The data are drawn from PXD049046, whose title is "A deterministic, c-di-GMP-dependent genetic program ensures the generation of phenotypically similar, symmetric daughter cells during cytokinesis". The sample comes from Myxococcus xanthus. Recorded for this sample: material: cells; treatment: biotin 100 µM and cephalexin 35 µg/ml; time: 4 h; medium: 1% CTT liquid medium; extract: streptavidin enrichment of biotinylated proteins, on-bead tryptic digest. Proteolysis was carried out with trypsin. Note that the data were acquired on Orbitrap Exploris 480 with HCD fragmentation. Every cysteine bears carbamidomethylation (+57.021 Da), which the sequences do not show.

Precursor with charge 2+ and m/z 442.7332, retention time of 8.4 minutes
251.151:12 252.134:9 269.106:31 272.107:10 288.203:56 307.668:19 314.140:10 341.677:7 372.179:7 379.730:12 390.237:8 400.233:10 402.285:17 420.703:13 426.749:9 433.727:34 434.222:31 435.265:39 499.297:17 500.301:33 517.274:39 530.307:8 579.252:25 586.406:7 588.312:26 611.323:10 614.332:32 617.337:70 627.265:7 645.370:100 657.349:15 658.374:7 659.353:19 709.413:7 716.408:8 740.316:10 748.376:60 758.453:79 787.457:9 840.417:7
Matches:
- QPAAGGDIR | 0.98
Calculated mass: 883.4512 Da
Mass error: +0.8 ppm
Matched intensity: 25%
Bonds covered: 4 of 8
Precursor neutral mass: 883.452 Da
Peaks accounted for: y2 = 288.203 | y5 = 517.274 | precursor-H2O 2+ = 433.727 | precursor-NH3 2+ = 434.222 | y6 = 588.312 | b7-H2O = 579.252 | y7 = 659.353